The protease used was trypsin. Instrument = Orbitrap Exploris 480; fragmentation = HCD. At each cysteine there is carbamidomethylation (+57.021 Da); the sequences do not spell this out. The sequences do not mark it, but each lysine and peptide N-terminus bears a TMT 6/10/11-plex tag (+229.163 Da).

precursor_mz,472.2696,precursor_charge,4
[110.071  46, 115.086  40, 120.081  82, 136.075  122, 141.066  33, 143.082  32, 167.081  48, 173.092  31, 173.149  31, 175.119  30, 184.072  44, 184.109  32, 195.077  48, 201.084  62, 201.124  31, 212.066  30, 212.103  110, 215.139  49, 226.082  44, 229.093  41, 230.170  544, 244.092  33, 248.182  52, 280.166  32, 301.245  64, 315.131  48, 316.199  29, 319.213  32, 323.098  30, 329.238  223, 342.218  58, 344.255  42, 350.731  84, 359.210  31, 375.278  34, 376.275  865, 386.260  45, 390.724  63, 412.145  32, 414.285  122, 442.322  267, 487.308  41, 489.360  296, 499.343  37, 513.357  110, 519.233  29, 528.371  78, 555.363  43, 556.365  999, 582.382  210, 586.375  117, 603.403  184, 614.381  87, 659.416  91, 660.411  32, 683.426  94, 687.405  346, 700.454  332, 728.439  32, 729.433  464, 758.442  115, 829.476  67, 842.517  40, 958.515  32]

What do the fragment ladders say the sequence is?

The precursor appears at m/z 472.2696 with charge 4+; its neutral mass is 1885.049 Da.

y-ion series, C-terminus onward, starting at 19.018 (water plus a proton):
y1 376.275: +357.257 = K(+229.16)
y2 489.360: +113.085 = L/I
y3 603.403: +114.043 = N
y4 700.454: +97.051 = P
From the last y ion up to MH+: 1185.60 = a stretch that the mass alone does not identify

b-ion ladder, read starting at the N-terminus, from a single proton (1.007):
b1 329.238: +328.231 = V with the terminal +229.16
b2 442.322: +113.084 = L/I
b3 556.365: +114.043 = N
b4 687.405: +131.040 = M
b5 758.442: +71.037 = A
b6 829.476: +71.034 = A
b7 958.515: +129.039 = E

The complement of y 700.454 lies 228.09 from b 958.515: possibly D + L/I, or E + V, or M + P, or N + N

Partial sequence: VLNMAAE(228.09 Da)PNLK. L stands for leucine or isoleucine, which have the same mass.

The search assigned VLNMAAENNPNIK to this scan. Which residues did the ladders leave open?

228.09 Da is NN, whose residues add up to 228.086.
Its calculated mass is 1885.050 Da, and the precursor gives 1885.049.

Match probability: 99%
Ion assignments:
- 376.275: y1
- 489.360: y2
- 603.403: y3
- 700.454: y4
- 350.731: y4^2+
- 329.238: b1
- 442.322: b2
- 556.365: b3
- 687.405: b4
- 758.442: b5
- 829.476: b6
- 958.515: b7
- 586.375: y3-NH3
- 683.426: y4-NH3
- 342.218: y4-NH3^2+
- 301.245: a1
- 528.371: a3
- 115.086: int. AA-CO
- 143.082: int. AA
- 184.109: int. NP-CO
- 212.103: int. NP
- 226.082: int. EN-H2O
- 229.093: int. NN
- 244.092: int. EN
- 315.131: int. AEN
- 230.170: intact tag